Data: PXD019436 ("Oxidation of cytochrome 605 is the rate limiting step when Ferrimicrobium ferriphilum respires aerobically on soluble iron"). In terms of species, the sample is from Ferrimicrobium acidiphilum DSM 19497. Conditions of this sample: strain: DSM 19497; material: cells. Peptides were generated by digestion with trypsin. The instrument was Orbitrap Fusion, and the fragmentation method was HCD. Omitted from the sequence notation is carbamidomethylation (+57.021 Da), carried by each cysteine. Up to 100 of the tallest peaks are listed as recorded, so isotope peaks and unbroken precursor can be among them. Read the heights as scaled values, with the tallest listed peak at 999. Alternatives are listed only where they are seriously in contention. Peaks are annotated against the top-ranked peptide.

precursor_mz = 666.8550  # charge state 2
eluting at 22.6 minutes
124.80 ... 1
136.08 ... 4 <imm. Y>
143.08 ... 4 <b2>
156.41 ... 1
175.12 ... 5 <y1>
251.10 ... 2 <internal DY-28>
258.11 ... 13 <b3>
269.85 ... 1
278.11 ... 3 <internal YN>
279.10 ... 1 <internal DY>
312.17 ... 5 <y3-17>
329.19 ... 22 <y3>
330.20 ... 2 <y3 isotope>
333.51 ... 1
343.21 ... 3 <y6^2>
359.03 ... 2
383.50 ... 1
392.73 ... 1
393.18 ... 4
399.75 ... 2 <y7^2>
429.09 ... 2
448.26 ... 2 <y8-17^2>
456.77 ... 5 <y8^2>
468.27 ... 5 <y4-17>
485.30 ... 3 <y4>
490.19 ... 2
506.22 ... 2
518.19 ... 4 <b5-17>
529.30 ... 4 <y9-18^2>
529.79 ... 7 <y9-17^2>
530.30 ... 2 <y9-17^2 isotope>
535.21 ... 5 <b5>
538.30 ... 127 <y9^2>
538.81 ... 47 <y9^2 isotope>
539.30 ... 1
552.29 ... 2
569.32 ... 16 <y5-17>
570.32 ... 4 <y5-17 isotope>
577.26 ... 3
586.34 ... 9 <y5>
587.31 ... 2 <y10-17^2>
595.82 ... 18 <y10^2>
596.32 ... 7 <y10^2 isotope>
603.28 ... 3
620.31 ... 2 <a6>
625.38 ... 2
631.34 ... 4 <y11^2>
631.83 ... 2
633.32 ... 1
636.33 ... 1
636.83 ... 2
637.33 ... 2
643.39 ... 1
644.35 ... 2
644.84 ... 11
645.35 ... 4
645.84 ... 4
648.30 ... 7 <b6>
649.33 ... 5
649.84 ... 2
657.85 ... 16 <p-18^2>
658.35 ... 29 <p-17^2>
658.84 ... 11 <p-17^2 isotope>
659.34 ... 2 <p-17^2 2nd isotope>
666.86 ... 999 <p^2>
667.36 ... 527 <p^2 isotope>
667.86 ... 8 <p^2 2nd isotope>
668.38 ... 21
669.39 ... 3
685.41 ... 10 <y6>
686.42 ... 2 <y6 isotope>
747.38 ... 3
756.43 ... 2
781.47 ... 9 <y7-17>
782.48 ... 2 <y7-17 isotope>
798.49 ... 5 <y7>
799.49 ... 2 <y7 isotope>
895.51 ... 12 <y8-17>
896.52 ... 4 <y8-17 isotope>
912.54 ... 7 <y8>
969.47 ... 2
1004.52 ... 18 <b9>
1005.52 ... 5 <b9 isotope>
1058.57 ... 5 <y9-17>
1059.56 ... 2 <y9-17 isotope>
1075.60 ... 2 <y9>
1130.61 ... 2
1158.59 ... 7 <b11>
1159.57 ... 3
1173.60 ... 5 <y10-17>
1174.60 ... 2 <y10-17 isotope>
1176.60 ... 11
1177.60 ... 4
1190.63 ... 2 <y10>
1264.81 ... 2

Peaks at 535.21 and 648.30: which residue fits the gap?
Gap of 113.09 observed, consistent with residue mass 113.08 for leucine or isoleucine (L/I).

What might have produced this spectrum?
AADYNLVTRPGR - confident, 99%

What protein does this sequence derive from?
Cytochrome bc1 complex Rieske iron-sulfur subunit (aioB, A0A0D8FXA0), residues 197 to 208.

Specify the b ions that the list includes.
b2, b3, b5, b6, b9 and b11.